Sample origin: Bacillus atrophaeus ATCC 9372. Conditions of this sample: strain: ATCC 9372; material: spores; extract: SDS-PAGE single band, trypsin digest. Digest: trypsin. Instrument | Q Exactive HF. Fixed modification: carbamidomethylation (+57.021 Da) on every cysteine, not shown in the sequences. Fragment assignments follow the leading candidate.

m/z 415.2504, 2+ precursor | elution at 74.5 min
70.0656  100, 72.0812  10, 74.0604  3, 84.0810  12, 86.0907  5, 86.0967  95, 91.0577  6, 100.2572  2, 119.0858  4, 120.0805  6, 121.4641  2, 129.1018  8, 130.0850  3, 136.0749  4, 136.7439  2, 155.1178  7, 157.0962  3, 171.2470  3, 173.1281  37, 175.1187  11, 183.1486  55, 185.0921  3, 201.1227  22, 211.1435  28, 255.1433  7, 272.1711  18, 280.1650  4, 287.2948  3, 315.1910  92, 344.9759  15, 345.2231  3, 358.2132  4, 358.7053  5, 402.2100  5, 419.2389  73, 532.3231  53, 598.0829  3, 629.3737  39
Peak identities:
175.1187: y1 +R
272.1711: y2 +P
419.2389: y3 +F
532.3231: y4 +L
629.3737: y5 +P
315.1910: y5(2+)
358.7053: y6(2+) +S
201.1227: b2 +LS
255.1433: y2-NH3
402.2100: y3-NH3
280.1650: b3-H2O
173.1281: a2
157.0962: internal SP-CO
183.1486: internal PL-CO
185.0921: internal SP
211.1435: internal PL
358.2132: internal PLF
70.0656: immonium P
86.0967: immonium L/I
120.0805: immonium F
Candidates, best first:
#1 LSPLFPR | 99%
Calculated mass: 828.4858 Da | Share of listed intensity explained: 87% | Bonds covered: 6 of 6 | From protein: Metal-dependent hydrolase (BATR1942_01415, A0ABM5LTS1) | Location: 131-137 | Observed mass: 828.486 Da | Order not shown by the fragments: none